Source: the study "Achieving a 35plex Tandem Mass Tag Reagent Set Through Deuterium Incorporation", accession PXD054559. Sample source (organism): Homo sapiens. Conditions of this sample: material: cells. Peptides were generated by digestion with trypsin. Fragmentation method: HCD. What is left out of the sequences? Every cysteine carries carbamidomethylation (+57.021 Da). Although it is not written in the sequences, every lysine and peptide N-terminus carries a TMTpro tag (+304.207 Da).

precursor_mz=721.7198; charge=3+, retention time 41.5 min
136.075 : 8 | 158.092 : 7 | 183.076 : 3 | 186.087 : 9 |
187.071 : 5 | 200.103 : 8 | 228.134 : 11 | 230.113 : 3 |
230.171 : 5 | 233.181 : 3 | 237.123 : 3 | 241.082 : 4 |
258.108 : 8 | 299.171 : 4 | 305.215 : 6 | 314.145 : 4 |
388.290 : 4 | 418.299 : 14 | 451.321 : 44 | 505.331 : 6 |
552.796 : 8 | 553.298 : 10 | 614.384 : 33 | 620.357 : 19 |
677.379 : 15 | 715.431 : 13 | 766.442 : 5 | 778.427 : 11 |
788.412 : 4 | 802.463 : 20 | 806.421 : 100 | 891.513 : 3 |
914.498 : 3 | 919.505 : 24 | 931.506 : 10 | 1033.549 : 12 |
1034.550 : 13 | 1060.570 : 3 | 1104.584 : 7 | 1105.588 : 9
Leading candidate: LSDGEINAQESTYK
Certainty: secure, 99%
Modified residues: only the fixed ones | Molecular formula: C81[13C]14H153N19[15N]4O33 | Intensity explained: 89% | Bond coverage: 13 of 13 | Precursor neutral mass: 2162.138 Da
Identified fragments: b5 = 806.42, y1 = 451.32, y2 = 614.38, b6 = 919.51, y4 = 802.46, b3 = 620.36, b4 = 677.38, b1 = 418.30, y3 = 715.43, b7 isotope = 1034.55, b7 = 1033.55, internal-IN = 228.13, a5 = 778.43, y5 = 931.51, internal-NA = 186.09, b8 isotope = 1105.59, immonium Y = 136.08, internal-AQ = 200.10, internal-QE = 258.11, b8 = 1104.58, internal-NA-CO = 158.09, b2 = 505.33, cleaved tag = 305.22, internal-GE = 187.07, internal-INA = 299.17, internal-NAQ = 314.15, b5-H2O = 788.41, a6 = 891.51, internal-QE-CO = 230.11